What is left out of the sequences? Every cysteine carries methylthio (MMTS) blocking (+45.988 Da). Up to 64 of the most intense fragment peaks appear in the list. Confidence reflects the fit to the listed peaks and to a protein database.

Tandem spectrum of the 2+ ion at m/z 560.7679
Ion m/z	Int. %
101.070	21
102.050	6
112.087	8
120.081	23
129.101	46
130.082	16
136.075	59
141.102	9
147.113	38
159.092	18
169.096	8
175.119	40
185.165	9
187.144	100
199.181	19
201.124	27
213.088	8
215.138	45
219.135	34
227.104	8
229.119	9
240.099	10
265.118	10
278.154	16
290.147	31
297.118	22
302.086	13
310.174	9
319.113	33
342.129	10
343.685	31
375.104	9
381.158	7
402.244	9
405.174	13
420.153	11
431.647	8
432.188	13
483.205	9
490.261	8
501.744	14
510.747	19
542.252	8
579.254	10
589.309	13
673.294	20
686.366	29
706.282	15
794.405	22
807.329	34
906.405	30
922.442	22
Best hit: TLVTWDN[Deamidated]DR
Certainty: 99%
Mass error: +1.4 ppm | Backbone bonds with an ion: 6 of 8 | Order not fixed by the main ion series: T1-L2, W5-D6
Peak assignments:
112.09	Imm-R-NH3
159.09	Imm-W
175.12	y1
187.14	a2
215.14	b2
290.15	y2
405.17	y3
706.28	y5
807.33	y6
906.41	y7

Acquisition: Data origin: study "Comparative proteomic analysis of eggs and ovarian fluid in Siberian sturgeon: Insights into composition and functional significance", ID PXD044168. Derived from Acipenser baerii. For digestion, trypsin was used. Measured on Orbitrap Exploris 480.